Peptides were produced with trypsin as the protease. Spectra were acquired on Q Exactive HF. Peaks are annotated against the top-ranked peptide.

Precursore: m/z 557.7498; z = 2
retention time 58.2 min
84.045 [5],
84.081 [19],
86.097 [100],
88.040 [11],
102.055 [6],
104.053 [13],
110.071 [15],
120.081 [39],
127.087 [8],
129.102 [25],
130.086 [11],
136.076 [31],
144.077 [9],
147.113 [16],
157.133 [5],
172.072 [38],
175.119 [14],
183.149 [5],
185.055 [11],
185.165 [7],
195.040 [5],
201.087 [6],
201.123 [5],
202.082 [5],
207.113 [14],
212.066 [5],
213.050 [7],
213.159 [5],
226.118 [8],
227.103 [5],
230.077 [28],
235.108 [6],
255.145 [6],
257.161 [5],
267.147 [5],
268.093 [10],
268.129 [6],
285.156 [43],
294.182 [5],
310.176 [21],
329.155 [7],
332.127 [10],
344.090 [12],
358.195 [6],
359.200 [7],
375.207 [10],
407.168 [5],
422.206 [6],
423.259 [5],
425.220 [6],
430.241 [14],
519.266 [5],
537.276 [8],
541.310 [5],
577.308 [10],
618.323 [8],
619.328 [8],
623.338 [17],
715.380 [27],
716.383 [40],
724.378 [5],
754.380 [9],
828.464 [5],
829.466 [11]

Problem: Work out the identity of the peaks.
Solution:
  147.113 y(1)
  310.176 y(2)
  423.259 y(3)
  623.338 y(5)
  754.380 y(6)
  230.077 b(2)
  129.102 y(1)-H2O
  130.086 y(1)-NH3
  212.066 b(2)-H2O
  213.050 b(2)-NH3
  344.090 b(3)-NH3
  88.040 a(1)
  202.082 a(2)
  332.127 internal MAE
  84.045 imm. E-H2O
  84.081 imm. K-NH3
  86.097 imm. L/I
  102.055 imm. E
  104.053 imm. M
  136.076 imm. Y

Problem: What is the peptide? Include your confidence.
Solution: DNMMAEIYK
Probability: 99%
Likely interfering peptide: NGILPPVMSGK [z=2] - b(2) 172.072, b(3) 285.156, y(4) 422.206, y(6) 618.323, y(7) 715.380, y(8) 828.464